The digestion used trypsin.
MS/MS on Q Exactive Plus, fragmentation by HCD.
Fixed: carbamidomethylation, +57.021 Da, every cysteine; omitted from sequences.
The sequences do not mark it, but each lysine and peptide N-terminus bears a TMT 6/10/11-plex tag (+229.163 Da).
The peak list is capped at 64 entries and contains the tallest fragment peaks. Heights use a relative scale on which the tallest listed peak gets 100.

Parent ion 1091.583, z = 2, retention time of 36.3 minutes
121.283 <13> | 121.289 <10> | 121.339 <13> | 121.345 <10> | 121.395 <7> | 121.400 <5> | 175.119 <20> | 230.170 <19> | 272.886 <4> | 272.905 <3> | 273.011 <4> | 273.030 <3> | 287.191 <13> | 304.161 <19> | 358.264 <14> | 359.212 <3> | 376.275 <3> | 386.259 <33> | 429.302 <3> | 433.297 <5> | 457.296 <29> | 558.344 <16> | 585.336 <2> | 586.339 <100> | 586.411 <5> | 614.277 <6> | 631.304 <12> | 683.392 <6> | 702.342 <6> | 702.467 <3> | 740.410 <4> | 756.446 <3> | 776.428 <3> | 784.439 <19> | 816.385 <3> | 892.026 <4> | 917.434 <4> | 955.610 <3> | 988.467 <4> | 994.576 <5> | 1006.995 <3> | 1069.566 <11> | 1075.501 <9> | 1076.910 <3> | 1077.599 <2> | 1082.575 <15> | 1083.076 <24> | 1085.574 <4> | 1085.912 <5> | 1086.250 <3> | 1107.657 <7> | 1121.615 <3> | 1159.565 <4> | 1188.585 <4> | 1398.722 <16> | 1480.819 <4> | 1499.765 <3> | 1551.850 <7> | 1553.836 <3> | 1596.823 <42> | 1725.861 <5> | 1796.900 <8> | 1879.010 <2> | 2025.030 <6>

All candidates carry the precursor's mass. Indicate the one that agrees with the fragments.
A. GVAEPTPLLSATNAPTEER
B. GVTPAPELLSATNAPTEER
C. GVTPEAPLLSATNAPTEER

A. Number of matched b and y ions: 25 for A, 17 for B and 19 for C.

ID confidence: 0.99
Annotated peaks: 586.339 b4, 1596.823 y15, 386.259 b2, 457.296 b3, 1083.076 p-17^2+, 175.119 y1, 304.161 y2, 230.170 whole tag, 784.439 b6, 558.344 a4, 1398.722 y13, 1082.575 p-18^2+, 358.264 a2, 287.191 b1, 631.304 y5, 1075.501 y10, 1796.900 y17, 1551.850 b14, 1107.657 b9, 614.277 y5-17, 683.392 b5, 702.342 y6, 994.576 b8, 1725.861 y16, 1188.585 y11, 917.434 y8, 1480.819 b13, 988.467 y9, 756.446 a6, 429.302 a3, 1499.765 y14, 816.385 y7, 1879.010 b17